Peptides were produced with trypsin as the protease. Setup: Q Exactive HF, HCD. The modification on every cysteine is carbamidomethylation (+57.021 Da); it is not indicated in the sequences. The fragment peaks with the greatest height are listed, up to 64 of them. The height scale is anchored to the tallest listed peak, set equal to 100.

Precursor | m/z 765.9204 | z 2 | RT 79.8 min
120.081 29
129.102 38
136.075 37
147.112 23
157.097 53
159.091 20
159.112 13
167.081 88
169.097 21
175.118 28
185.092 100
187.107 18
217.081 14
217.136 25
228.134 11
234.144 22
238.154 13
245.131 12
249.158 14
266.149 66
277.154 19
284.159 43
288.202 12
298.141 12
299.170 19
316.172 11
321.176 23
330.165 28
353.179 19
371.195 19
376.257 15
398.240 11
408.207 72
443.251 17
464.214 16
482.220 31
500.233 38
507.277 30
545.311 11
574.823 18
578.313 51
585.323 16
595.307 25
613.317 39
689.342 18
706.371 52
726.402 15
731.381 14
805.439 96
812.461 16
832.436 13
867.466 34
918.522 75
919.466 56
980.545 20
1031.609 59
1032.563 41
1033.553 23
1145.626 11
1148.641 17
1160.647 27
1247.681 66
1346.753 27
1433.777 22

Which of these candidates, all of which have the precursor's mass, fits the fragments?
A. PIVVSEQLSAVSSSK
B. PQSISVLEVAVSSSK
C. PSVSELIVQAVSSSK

Selected: C, PSVSELIVQAVSSSK. For the b and y ions, the match counts are 7 for A, 7 for B and 20 for C.

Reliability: 0.99
Ions assigned:
m/z 129.102: y_1-H2O+
m/z 147.112: y_1+
m/z 157.097: a_2+
m/z 159.112: int. SV-CO
m/z 167.081: b_2-H2O+
m/z 169.097: int. SV-H2O
m/z 185.092: b_2+
m/z 187.107: int. SV
m/z 217.081: int. SE
m/z 228.134: int. VQ
m/z 234.144: y_2+
m/z 266.149: b_3-H2O+
m/z 284.159: b_3+
m/z 299.170: int. VQA
m/z 321.176: y_3+
m/z 330.165: int. SEL
m/z 353.179: b_4-H2O+
m/z 371.195: b_4+
m/z 398.240: int. VQAV
m/z 408.207: y_4+
m/z 443.251: int. SELI
m/z 482.220: b_5-H2O+
m/z 500.233: b_5+
m/z 507.277: y_5+
m/z 578.313: y_6+
m/z 585.323: a_6+
m/z 595.307: b_6-H2O+
m/z 613.317: b_6+
m/z 689.342: y_7-NH3+
m/z 706.371: y_7+
m/z 726.402: b_7+
m/z 805.439: y_8+
m/z 918.522: y_9+
m/z 1031.609: y_10+
m/z 1160.647: y_11+
m/z 1247.681: y_12+
m/z 1346.753: y_13+
m/z 1433.777: y_14+